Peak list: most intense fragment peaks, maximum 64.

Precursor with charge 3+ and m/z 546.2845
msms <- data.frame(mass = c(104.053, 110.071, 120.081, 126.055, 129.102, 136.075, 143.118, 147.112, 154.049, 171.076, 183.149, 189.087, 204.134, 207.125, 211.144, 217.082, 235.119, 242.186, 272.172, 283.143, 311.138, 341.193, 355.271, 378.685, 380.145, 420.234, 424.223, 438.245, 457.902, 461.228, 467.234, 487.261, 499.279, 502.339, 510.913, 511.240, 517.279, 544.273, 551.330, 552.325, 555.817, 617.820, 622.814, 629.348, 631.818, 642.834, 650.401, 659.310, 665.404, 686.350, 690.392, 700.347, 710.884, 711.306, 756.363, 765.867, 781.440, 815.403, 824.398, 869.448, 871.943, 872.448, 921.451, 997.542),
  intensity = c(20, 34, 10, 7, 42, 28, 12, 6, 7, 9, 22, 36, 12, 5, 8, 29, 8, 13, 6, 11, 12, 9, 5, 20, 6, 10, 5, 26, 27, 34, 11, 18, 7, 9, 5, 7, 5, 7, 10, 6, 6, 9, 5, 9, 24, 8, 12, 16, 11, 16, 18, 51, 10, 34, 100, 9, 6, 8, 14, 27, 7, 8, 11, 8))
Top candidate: SEYFLKLPGDSQPR
Estimated confidence: 0.99
Mods: none; Chemical formula: C74H113N19O23; Calculated monoisotopic mass: 1635.8257 Da; Stretches of unproven order: S1-E2, G9-D10, S11-Q12, P13-R14
Labelled peaks: Imm-F (120.081) | Imm-Y (136.075) | a2+ (189.087) | b2+ (217.082) | y2+ (272.172) | LKL internal (355.271) | y7++ (378.685) | b3+ (380.145) | YFL internal (424.223) | y4+ (487.261) | y9++ (499.279) | FLKL internal (502.339) | y10++ (555.817) | y11++ (629.348) | y6+ (659.310) | y12++ (710.884) | y7+ (756.363) | y8+ (869.448) | y9+ (997.542)

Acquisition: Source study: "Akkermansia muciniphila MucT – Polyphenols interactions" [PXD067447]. The specimen is from Akkermansia muciniphila ATCC BAA-835. Conditions of this sample: strain: MucT (ATCC BAA-835); material: cells; medium: basal medium; treatment: vehicle control; time: 21 h. The sample was digested using trypsin. Instrument and fragmentation method: Orbitrap Exploris 480, HCD.